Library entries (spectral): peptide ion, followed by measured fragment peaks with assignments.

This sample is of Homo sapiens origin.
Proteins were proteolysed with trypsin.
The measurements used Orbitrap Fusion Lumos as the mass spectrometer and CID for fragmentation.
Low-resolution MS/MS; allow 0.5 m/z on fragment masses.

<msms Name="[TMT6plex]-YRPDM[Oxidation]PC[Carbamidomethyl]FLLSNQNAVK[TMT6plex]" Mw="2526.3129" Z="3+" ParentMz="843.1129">
<moz>376.3 377.4 381.3 382.0 390.2 391.2 455.0 475.4 476.4 487.3 546.4 547.3 570.5 631.1 642.7 648.9 657.2 658.5 660.5 661.6 681.6 699.7 712.7 713.7 738.3 749.4 756.5 757.5 760.3 761.5 762.5 770.3 771.4 772.6 778.2 781.8 786.0 788.6 789.7 804.7 806.8 810.7 811.5 813.7 816.4 817.1 818.2 819.5 820.6 822.2 823.5 825.6 827.0 827.9 828.5 830.4 831.6 834.5 855.7 856.6 871.0 893.4 902.7 903.6 926.6 934.8 935.4 937.7 951.3 959.9 972.6 989.6 990.6 991.8 992.6 995.4 1027.6 1028.5 1035.1 1044.9 1055.5 1068.5 1077.0 1102.7 1103.6 1153.7 1183.7 1186.0 1186.9 1198.7 1199.6 1270.7 1278.8 1295.8 1296.8 1424.8 1426.8 1539.8 1704.0 1768.1</moz>
<abundance>8 2 12 1 2 2 1 8 2 2 4 1 2 1 2 4 7 2 8 2 4 3 1 11 7 3 4 2 2 5 3 14 2 2 4 6 3 4 2 3 2 11 13 7 30 2 6 1 9 100 2 3 72 1 2 2 5 4 1 2 5 2 7 3 4 8 2 4 1 3 1 9 4 6 2 4 10 2 3 3 2 3 9 2 2 2 2 3 2 1 2 2 2 8 7 2 2 2 2 2</abundance>
<ann>"y1" "y1 iso1" "b4²⁺" "" "" "" "" "y2" "y2 iso1" "" "y3" "y3 iso1" "" "" "" "" "" "" "y4" "y4 iso1" "" "" "" "b9²⁺" "" "" "" "" "" "b4" "b4 iso1" "b10²⁺" "" "" "" "" "" "y5" "y5 iso1" "" "" "y12²⁺" "" "b11²⁺" "" "" "" "" "" "" "" "" "" "" "" "" "" "" "" "" "" "" "y6" "y6 iso1" "" "b13²⁺" "" "" "" "" "" "y7" "y7 iso1" "" "" "" "" "" "" "" "" "" "b16²⁺" "y8" "" "" "" "" "" "" "" "" "" "" "" "" "" "" "" ""</ann>
</msms>
Est. probability: 0.99

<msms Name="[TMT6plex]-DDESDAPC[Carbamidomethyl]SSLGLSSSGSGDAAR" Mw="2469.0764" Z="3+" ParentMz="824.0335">
<moz>317.2 432.2 489.3 490.3 503.2 558.5 576.3 577.3 589.2 602.3 603.4 604.2 615.3 616.1 629.7 633.3 634.3 638.6 647.6 676.6 680.5 686.1 695.1 702.4 703.6 704.3 705.5 706.3 709.5 714.6 715.4 716.4 720.4 721.4 723.8 732.6 752.4 758.6 760.4 771.4 772.3 775.5 780.2 789.2 790.2 791.4 792.4 796.4 802.5 803.3 805.3 806.4 807.4 808.5 809.5 812.4 832.7 858.5 859.4 862.4 863.4 867.4 876.2 894.5 895.4 896.3 901.8 910.3 911.0 919.6 939.4 958.5 982.9 991.3 992.0 1007.7 1008.8 1011.3 1046.6 1047.5 1064.6 1065.6 1077.8 1104.6 1113.4 1119.5 1120.5 1121.5 1149.0 1206.5 1207.6 1275.6 1276.6 1293.6 1364.9 1406.6 1407.7 1463.7 1576.7 1577.7</moz>
<abundance>10 10 31 8 4 9 28 8 6 7 5 5 7 6 19 73 29 15 5 5 5 11 53 7 6 6 5 13 6 4 12 5 38 18 11 90 8 5 26 6 6 4 7 94 10 13 23 9 15 7 17 21 39 21 13 44 37 16 9 100 56 21 12 41 22 5 17 12 44 8 19 5 11 6 26 6 6 11 6 4 27 24 5 5 16 9 9 6 18 6 6 6 6 8 4 9 6 5 5 10</abundance>
<ann>"" "y4 or a2" "y5" "y5 iso1" "" "" "y6" "y6 iso1" "" "" "" "" "y7-H2O" "" "" "y7" "y7 iso1" "" "" "y15²⁺" "" "" "b11-H2O²⁺" "y8-H2O" "" "" "" "" "" "" "" "" "y8" "y8 iso1" "" "b12²⁺" "" "" "" "" "" "" "" "b13²⁺" "" "b5" "" "" "" "" "y17²⁺" "" "y9" "y9 iso1" "" "" "b14²⁺" "" "" "b6" "b6 iso1" "" "b15²⁺" "y10" "y10 iso1" "" "" "" "" "b16²⁺" "" "" "" "" "" "" "" "" "y12-H2O" "" "y12" "" "" "" "b21²⁺" "b8" "" "" "b22²⁺" "b9" "" "b10-H2O" "" "b10" "" "b11" "b11 iso1" "b12" "b13" ""</ann>
</msms>
Est. probability: 0.99